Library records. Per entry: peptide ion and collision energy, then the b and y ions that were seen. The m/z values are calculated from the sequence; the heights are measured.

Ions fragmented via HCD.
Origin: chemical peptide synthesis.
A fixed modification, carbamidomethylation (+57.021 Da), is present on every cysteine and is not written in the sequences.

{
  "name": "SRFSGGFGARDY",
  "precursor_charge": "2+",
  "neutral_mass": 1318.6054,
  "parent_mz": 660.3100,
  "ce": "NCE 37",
  "productMz": [1076.480, 929.411, 867.411, 842.379, 796.374, 785.358, 739.352, 728.336, 616.794, 592.284, 581.268, 569.773, 535.262, 524.246, 512.260, 478.241, 453.209, 398.690, 391.209, 297.108, 244.140, 182.081],
  "h": [90, 100, 41, 66, 62, 24, 28, 14, 7, 34, 31, 62, 10, 7, 38, 7, 7, 3, 7, 21, 41, 28],
  "annotation": ["y10", "y9", "b9", "y8", "b8", "y7", "b7", "y6", "y11^2", "b6", "y5", "b11^2", "b5", "y4", "b10^2", "b4", "y3", "b8^2", "b3", "y2", "b2", "y1"]
}

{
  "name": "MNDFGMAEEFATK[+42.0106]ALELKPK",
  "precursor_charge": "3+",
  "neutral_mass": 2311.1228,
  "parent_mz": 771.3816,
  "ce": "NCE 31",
  "productMz": [1616.889, 1545.852, 1416.810, 1287.767, 1140.699, 1091.048, 1069.662, 1034.027, 976.514, 968.614, 902.979, 874.469, 808.948, 798.508, 773.430, 727.471, 708.909, 644.387, 614.387, 565.208, 535.334, 485.345, 372.261, 361.118, 246.091, 244.166, 147.113],
  "h": [18, 18, 29, 51, 64, 20, 72, 36, 46, 39, 96, 30, 64, 66, 24, 42, 17, 17, 31, 5, 5, 31, 41, 99, 62, 100, 18],
  "annotation": ["y14", "y13", "y12", "y11", "y10", "y19^2", "y9", "y18^2", "y17^2", "y8", "y16^2", "y15^2", "y14^2", "y7", "y13^2", "y6", "y12^2", "y11^2", "y5", "b5", "y9^2", "y4", "y3", "b3", "b2", "y2", "y1"]
}

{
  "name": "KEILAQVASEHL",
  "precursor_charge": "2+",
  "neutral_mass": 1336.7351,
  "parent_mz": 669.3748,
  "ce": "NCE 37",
  "productMz": [1209.647, 1080.605, 1069.589, 967.521, 940.546, 854.437, 853.514, 783.400, 782.477, 683.409, 655.341, 603.828, 556.273, 555.350, 485.235, 484.313, 427.261, 398.203, 391.742, 371.229, 342.208, 269.161, 258.145],
  "h": [9, 24, 9, 35, 4, 50, 6, 9, 8, 9, 26, 6, 40, 11, 33, 15, 5, 15, 2, 38, 1, 100, 28],
  "annotation": ["y11", "y10", "b10", "y9", "b9", "y8", "b8", "y7", "b7", "b6", "y6", "b11^2", "y5", "b5", "y4", "b4", "b8^2", "y3", "b7^2", "b3", "b6^2", "y2", "b2"]
}

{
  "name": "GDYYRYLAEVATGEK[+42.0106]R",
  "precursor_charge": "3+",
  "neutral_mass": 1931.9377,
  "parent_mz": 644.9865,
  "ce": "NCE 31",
  "productMz": [1301.616, 1230.579, 1131.510, 1002.468, 931.431, 880.952, 818.347, 802.442, 799.420, 703.373, 655.283, 632.336, 615.793, 566.259, 531.289, 501.738, 474.267, 466.219, 352.190, 345.224, 336.119, 316.672, 175.119, 173.056],
  "h": [7, 15, 100, 35, 23, 4, 8, 18, 6, 81, 8, 87, 2, 15, 69, 7, 10, 5, 1, 17, 2, 13, 8, 1],
  "annotation": ["b11", "b10", "b9", "b8", "b7", "y14^2", "b6", "y7", "y13^2", "y6", "b5", "y5", "b10^2", "b9^2", "y4", "b8^2", "y3", "b7^2", "y6^2", "y2", "b3", "y5^2", "y1", "b2"]
}

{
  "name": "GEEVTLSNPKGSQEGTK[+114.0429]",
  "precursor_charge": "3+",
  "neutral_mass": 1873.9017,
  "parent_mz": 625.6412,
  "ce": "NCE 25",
  "productMz": [1246.602, 1159.570, 1045.527, 844.926, 820.380, 780.405, 730.871, 680.347, 629.314, 623.805, 580.289, 548.267, 523.267, 516.230, 419.225, 415.182, 362.203, 316.114, 261.156, 187.071],
  "h": [4, 2, 9, 51, 5, 50, 100, 29, 2, 34, 10, 2, 9, 4, 6, 8, 4, 35, 18, 46],
  "annotation": ["y11", "y10", "y9", "y15^2", "y7", "y14^2", "y13^2", "y12^2", "b6", "y11^2", "y10^2", "y4", "y9^2", "b5", "y3", "b4", "y2", "b3", "y1", "b2"]
}

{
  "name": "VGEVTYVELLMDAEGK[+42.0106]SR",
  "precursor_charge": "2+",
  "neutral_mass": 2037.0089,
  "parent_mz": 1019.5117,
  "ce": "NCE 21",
  "productMz": [1653.815, 1552.768, 1549.745, 1389.704, 1349.666, 1290.636, 1234.639, 1161.593, 1103.598, 1048.509, 990.514, 935.425, 877.430, 804.385, 748.388, 689.358, 649.319, 618.321, 489.278, 385.208, 262.151],
  "h": [13, 10, 13, 29, 9, 56, 26, 33, 43, 58, 41, 100, 13, 50, 11, 14, 31, 24, 42, 10, 33],
  "annotation": ["y14", "y13", "b14", "y12", "b12", "y11", "b11", "y10", "b10", "y9", "b9", "y8", "b8", "y7", "b7", "y6", "b6", "y5", "y4", "b4", "y2"]
}